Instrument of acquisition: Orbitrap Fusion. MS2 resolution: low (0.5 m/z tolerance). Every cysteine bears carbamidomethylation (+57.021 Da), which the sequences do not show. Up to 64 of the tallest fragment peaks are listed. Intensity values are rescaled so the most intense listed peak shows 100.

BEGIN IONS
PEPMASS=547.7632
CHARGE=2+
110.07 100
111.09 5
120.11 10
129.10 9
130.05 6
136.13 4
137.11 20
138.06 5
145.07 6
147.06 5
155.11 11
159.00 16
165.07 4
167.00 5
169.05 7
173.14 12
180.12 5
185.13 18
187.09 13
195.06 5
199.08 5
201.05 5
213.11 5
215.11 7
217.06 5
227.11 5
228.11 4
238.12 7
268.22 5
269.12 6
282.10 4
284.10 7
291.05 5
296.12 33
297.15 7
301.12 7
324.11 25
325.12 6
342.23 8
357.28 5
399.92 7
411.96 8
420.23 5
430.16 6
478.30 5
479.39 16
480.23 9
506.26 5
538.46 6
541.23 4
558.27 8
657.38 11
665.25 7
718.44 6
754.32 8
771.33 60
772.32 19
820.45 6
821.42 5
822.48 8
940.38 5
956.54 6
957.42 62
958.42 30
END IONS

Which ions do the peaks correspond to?
185.13 = y1 +R(+10.01), 430.16 = y3 +MN, 558.27 = y4 +Q, 657.38 = y5 +V, 771.33 = y6 +N, 957.42 = y7 +W, 479.39 = y7++, 324.11 = b2 +HW, 665.25 = b5 +NVQ, 167.00 = y1-H2O, 282.10 = y2-NH3, 541.23 = y4-NH3, 754.32 = y6-NH3, 940.38 = y7-NH3, 420.23 = b3-H2O, 296.12 = a2, 159.00 = immonium W, 772.32 = y6 isotope, 958.42 = y7 isotope

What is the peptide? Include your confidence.
HWNVQMNR(+10.01)
Est. probability: 99%

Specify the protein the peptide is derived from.
Differentially expressed in FDCP 6 homolog (DEF6, Q9H4E7), residues 542 to 549.

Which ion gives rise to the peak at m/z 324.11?
The ion observed at m/z 324.11 is b2. It represents the first 2 residues (HW), charge 1+.